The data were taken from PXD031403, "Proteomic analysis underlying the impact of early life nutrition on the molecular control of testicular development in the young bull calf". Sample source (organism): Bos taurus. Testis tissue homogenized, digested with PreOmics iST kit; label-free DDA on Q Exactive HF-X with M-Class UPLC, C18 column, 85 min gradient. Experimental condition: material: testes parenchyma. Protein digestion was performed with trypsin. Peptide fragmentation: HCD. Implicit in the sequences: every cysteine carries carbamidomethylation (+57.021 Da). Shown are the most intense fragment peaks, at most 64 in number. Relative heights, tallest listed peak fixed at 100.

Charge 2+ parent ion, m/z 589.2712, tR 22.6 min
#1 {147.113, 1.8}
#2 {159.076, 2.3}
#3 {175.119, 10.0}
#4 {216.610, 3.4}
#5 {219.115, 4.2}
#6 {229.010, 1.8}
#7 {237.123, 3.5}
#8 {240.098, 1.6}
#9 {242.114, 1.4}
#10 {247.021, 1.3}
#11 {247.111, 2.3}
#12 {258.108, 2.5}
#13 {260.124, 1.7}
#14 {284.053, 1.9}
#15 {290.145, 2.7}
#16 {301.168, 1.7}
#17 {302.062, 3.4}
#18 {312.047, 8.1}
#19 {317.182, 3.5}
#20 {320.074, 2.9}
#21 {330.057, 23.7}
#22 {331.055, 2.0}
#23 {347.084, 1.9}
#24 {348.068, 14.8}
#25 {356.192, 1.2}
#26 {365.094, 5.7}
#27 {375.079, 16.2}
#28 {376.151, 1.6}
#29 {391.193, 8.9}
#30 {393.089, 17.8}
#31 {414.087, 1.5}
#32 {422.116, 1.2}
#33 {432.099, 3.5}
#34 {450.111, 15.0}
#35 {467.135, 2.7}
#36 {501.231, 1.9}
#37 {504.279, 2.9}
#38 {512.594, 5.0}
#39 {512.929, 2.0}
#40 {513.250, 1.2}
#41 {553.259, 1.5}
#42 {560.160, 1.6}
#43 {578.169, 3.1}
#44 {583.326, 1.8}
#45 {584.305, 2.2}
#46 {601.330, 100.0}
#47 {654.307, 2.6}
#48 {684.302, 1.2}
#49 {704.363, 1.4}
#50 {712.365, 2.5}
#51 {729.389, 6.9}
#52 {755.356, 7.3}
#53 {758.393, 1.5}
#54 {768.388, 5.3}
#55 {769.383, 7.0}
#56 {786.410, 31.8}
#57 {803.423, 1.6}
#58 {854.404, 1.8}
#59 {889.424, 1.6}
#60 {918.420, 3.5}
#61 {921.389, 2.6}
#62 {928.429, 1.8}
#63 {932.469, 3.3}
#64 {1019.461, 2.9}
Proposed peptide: SATYTTYQDK
Reliability: 90%
Runners-up: -
Modifications: none
Chemical formula: C51H76N12O20
Error: -1.7 ppm
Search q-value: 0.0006
Peak annotations: 147.113 [y(1)], 553.259 [y(4)], 654.307 [y(5)], 755.356 [y(6)], 918.420 [y(7)], 1019.461 [y(8)], 159.076 [b(2)], 260.124 [b(3)], 501.231 [y(8)-H2O++], 242.114 [b(3)-H2O]